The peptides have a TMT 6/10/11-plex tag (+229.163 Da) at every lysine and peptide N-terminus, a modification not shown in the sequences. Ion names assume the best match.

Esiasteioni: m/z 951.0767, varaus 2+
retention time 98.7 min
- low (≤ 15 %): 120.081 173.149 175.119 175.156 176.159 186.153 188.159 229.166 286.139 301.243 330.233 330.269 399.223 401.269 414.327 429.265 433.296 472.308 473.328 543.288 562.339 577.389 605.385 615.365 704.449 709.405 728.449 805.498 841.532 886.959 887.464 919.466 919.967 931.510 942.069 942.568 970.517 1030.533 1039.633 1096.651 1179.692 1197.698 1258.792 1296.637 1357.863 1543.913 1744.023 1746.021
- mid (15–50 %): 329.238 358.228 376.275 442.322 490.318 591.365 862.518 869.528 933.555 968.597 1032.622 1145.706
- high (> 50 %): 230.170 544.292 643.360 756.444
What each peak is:
* 376.275 = y1
* 490.318 = y2
* 591.365 = y3
* 704.449 = y4
* 805.498 = y5
* 862.518 = y6
* 933.555 = y7
* 1032.622 = y8
* 1145.706 = y9
* 1258.792 = y10
* 1357.863 = y11
* 1543.913 = y13
* 358.228 = b1
* 429.265 = b2
* 544.292 = b3
* 643.360 = b4
* 756.444 = b5
* 869.528 = b6
* 968.597 = b7
* 1039.633 = b8
* 1096.651 = b9
* 1197.698 = b10
* 472.308 = y2-H2O
* 1179.692 = b10-H2O
* 330.233 = a1
* 401.269 = a2
* 615.365 = a4
* 728.449 = a5
* 841.532 = a6
* 942.069 = parent-H2O 2+
* 942.568 = parent-NH3 2+
* 286.139 = internal ADV
* 399.223 = internal ADVI
* 230.170 = tag ion
Sequence: QADVIIVAGTLTNK
P(correct): 80%
Competing matches: QADVLIVAGTLTNK, probability 20%

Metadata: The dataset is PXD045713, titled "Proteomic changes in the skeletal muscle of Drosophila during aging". The sample material stems from Drosophila melanogaster. Protein cleavage by trypsin. Tandem mass spectra were obtained on Orbitrap Fusion by means of HCD fragmentation.